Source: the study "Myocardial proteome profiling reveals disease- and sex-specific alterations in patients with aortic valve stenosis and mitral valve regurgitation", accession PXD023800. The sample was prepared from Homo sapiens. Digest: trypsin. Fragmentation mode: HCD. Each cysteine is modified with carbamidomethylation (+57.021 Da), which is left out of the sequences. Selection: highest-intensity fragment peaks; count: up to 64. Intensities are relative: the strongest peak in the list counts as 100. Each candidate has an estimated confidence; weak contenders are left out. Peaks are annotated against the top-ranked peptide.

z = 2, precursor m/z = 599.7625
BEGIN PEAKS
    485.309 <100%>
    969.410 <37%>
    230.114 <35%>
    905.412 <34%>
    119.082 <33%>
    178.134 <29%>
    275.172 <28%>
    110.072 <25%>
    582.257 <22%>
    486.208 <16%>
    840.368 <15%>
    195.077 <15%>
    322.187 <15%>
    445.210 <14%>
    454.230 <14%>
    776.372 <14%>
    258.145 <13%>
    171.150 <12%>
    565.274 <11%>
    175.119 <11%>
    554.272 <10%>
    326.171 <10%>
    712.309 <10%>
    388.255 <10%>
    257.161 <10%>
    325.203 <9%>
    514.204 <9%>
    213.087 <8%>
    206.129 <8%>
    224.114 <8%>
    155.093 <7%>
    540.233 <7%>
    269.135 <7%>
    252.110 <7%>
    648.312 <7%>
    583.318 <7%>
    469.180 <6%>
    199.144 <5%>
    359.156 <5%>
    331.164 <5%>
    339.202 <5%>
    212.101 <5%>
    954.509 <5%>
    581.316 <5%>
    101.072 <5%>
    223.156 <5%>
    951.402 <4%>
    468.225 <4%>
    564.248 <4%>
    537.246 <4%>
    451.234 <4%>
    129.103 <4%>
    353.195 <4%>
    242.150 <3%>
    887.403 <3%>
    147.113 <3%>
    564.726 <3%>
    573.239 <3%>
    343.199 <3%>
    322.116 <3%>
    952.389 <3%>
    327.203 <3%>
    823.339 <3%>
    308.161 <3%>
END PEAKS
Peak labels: 969.410 y7, 230.114 b2, 905.412 y7-CH4SO, 840.368 y6, 322.187 y2, 776.372 y6-CH4SO, 565.274 y4, 175.119 y1, 712.309 y5, 213.087 b2-NH3, 540.233 y8-H2O^2, 648.312 y5-CH4SO, 359.156 b3, 331.164 a3, 212.101 b2-H2O, 101.072 imm Q, 951.402 y7-H2O, 451.234 y3, 952.389 y7-NH3, 823.339 y6-NH3
Interpretation: TQEQM[Oxidation]NEFR - confident, 99%
Mods: oxidation on M5; Chemical formula: C48H75N15O19S; Precursor mass error: +1.7 ppm; Bond coverage: 7 of 8; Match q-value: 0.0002; Source protein: Alpha-actinin-2 (ACTN2, P35609); Location: 751-759; Taxon: Homo sapiens; Peptide ends: one end was not made by the enzyme; Order taken from the database: T1-Q2